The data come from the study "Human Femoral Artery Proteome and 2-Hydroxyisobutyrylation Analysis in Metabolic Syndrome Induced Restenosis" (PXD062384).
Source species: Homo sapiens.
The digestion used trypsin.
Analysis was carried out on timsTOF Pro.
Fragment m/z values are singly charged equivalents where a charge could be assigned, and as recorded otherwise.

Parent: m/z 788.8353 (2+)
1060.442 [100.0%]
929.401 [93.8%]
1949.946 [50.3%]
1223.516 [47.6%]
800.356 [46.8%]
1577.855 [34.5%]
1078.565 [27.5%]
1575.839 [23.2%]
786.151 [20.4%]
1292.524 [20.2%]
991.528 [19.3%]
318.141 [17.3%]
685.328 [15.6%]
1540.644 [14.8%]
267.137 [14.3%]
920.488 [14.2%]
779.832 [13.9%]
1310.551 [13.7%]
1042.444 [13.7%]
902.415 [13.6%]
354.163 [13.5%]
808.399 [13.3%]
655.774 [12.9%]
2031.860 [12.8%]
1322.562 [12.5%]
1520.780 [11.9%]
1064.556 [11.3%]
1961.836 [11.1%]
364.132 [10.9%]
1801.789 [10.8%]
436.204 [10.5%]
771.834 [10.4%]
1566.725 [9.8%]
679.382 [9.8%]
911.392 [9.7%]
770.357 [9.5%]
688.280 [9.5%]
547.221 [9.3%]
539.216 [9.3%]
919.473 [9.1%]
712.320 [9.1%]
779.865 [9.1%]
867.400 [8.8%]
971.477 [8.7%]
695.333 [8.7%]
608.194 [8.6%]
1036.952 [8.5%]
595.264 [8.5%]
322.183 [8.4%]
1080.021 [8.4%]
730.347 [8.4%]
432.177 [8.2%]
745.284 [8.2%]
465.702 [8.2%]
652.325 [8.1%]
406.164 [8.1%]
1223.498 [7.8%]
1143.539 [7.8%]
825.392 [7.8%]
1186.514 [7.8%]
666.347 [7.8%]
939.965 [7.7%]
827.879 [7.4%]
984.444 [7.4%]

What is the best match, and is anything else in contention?
LAHTDFDEMYSTF (high)

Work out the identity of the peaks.
267.137 y2, 354.163 y3, 322.183 b3, 685.328 b6, 800.356 b7, 929.401 b8, 1060.442 b9, 1223.498 b10, 1310.551 b11, 655.774 b11 2+, 911.392 b8-H2O, 1042.444 b9-H2O, 1292.524 b11-H2O, 779.832 precursor-H2O 2+

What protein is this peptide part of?
EMILIN-2 (EMILIN2, Q9BXX0), residues 1029 to 1041.

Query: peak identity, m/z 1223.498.
m/z 1223.498 is labelled b10, which refers to the first 10 residues (LAHTDFDEMY), charge 1+.